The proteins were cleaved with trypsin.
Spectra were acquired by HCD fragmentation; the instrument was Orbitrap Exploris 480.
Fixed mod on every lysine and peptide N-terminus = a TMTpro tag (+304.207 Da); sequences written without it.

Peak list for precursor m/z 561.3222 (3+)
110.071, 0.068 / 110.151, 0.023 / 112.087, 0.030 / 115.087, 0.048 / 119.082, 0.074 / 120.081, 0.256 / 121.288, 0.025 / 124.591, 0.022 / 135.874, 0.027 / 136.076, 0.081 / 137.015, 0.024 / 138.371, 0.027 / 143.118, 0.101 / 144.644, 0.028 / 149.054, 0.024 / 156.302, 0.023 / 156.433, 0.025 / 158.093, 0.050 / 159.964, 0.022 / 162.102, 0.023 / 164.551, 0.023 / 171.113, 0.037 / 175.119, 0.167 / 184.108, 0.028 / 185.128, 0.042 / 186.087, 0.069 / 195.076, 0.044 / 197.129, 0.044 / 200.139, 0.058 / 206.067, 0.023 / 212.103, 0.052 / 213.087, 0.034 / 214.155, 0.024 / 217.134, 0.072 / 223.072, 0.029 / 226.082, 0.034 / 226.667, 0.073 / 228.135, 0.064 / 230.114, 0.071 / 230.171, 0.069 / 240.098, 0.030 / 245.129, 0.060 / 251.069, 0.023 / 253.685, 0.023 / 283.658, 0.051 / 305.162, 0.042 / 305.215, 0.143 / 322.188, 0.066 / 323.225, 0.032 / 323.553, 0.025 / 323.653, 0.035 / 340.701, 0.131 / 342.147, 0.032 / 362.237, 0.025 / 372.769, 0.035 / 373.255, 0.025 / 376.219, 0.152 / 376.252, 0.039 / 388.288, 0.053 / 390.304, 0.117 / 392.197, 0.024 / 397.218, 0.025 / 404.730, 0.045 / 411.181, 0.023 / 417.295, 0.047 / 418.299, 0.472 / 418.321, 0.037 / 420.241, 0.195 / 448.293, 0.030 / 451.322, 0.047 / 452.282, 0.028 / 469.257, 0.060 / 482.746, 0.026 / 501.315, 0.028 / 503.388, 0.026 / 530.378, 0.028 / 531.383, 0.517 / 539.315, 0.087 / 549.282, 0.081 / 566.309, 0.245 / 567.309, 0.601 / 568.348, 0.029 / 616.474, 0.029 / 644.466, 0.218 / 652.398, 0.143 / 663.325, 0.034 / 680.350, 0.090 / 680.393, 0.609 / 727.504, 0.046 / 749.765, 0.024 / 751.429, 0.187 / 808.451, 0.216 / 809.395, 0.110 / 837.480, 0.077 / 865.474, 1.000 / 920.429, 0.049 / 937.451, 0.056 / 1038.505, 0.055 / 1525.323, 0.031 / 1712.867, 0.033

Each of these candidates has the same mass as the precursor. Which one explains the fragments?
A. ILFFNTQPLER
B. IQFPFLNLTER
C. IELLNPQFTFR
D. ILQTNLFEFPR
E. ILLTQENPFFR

Choose E, ILLTQENPFFR.

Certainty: confident
Annotation: 175.119 y1+; 322.188 y2+; 469.257 y3+; 566.309 y4+; 283.658 y4++; 680.350 y5+; 809.395 y6+; 937.451 y7+; 1038.505 y8+; 418.299 b1+; 531.383 b2+; 644.466 b3+; 158.093 y1-NH3+; 305.162 y2-NH3+; 549.282 y4-NH3+; 663.325 y5-NH3+; 920.429 y7-NH3+; 727.504 b4-H2O+; 390.304 a1+; 503.388 a2+; 616.474 a3+; 392.197 internal-PFF; 112.087 Imm-R-NH3; 120.081 Imm-F; 305.215 whole tag